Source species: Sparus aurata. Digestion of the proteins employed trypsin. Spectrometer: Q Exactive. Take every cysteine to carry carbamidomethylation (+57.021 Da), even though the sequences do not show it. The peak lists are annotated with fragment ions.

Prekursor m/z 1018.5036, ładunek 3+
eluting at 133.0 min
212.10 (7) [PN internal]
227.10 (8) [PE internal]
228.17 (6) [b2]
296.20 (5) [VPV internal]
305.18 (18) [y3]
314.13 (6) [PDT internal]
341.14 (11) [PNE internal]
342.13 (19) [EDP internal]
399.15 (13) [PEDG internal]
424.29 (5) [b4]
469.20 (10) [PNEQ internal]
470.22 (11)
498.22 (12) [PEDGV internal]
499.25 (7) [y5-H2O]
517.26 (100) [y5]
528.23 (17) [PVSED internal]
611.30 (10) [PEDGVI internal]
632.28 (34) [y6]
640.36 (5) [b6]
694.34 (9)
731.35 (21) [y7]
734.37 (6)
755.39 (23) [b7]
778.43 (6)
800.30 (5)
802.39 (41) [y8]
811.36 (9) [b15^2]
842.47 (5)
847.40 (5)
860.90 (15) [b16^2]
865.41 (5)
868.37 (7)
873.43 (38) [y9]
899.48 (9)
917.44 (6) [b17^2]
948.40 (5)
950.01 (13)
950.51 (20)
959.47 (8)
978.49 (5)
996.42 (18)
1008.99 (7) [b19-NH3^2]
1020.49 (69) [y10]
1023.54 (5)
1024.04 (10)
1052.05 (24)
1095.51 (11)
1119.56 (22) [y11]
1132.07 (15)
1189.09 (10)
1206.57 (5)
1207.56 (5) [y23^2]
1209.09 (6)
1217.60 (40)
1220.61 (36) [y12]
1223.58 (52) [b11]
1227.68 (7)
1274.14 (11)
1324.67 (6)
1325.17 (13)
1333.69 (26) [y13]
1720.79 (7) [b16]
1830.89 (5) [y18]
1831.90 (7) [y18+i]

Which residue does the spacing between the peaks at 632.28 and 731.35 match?
The gap is 99.07, which matches valine (V), residue mass 99.07.

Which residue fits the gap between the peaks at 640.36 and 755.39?
The separation is 115.03, consistent with aspartate (D) at residue mass 115.03.

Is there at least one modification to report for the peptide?
No modifications to list.

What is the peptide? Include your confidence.
KVPVSEDPNEQPEDGVITVFAAVDPDTGK - 0.99

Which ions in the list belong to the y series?
y3, y5, y6, y7, y8, y9, y10, y11, y12, y13, y18 and y23.

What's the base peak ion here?
m/z 517.26: y5, the last 5 residues (PDTGK), charge 1+.

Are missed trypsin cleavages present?
The enzyme failed to cut after K1, giving a count of 1.

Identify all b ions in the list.
b2, b4, b6, b7, b11, b15, b16 and b17.